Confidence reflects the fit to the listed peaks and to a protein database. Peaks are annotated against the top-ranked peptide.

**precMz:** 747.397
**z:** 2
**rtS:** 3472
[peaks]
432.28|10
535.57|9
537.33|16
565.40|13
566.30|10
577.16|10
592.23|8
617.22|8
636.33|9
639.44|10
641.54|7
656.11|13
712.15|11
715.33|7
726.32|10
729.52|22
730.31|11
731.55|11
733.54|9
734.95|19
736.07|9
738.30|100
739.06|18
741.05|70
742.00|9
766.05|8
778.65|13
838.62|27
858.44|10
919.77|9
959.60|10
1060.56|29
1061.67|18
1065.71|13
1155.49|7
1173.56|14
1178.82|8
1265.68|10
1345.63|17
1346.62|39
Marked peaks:
535.57 y5
636.33 y6 +T
838.62 y8 +AM
1065.71 y10 +NI
1178.82 y11 +L
858.44 b8
959.60 b9 +T
1060.56 b10 +T
1173.56 b11 +L
639.44 b6-NH3
1155.49 b11-H2O
738.30 precursor-H2O^2
1061.67 b10 M+1
Candidate: SDLLNIAMTTLSSK (near certain)
PTMs: none | Molecular formula: C63H112N16O23S | Explained intensity: 40% | Bond coverage: 7 of 13 | Neutral mass: 1492.779 Da | Order not shown by the fragments: S1-L3, N5-I6, A7-M8, S12-K14

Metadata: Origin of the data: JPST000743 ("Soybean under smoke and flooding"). The proteins had been digested by trypsin. Mass spectrometer: LTQ Orbitrap. Low-resolution MS/MS; allow 0.5 m/z on fragment masses.